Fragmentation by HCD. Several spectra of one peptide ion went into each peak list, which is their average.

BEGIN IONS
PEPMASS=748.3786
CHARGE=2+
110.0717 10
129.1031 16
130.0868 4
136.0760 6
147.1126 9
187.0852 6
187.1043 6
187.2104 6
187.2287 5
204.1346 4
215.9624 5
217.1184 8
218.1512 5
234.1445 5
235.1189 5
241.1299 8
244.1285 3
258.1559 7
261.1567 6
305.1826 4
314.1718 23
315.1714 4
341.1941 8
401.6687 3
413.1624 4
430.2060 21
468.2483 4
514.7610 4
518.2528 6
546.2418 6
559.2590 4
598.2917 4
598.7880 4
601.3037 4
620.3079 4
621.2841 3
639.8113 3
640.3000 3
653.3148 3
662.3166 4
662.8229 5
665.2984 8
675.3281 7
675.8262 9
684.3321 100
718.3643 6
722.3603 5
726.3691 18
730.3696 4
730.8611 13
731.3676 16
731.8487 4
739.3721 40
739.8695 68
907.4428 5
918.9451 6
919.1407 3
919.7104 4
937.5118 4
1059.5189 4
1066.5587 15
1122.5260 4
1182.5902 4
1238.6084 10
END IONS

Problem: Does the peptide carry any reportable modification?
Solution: No.

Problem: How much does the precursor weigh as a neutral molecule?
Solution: 1494.743 Da, the result of (m/z minus 1.00728) times 2.

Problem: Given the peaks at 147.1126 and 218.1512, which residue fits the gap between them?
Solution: gap=71.0386; residue=alanine (A); residue mass=71.0371

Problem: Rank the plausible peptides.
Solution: TRGDEALREYSAK
Confidence: confident

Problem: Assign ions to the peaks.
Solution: y1 +K 147.1126, y2 +A 218.1512, y3 +S 305.1826, y4 +Y 468.2483, y8 937.5118, y9 +E 1066.5587, y11 +GD 1238.6084, b2 +TR 258.1559, b4 +GD 430.2060, b9++ 514.7610, b11++ +YS 639.8113, b12++ +A 675.3281, y1-H2O 129.1031, y1-NH3 130.0868, b2-NH3 241.1299, parent-H2O++ 739.3721, parent-NH3++ 739.8695, EAL internal 314.1718, imm. Y 136.0760, EAL internal iso1 315.1714, b12++ iso1 675.8262

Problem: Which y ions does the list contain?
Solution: y1, y2, y3, y4, y8, y9 and y11.

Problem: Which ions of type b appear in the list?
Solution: b2, b4, b9, b11 and b12.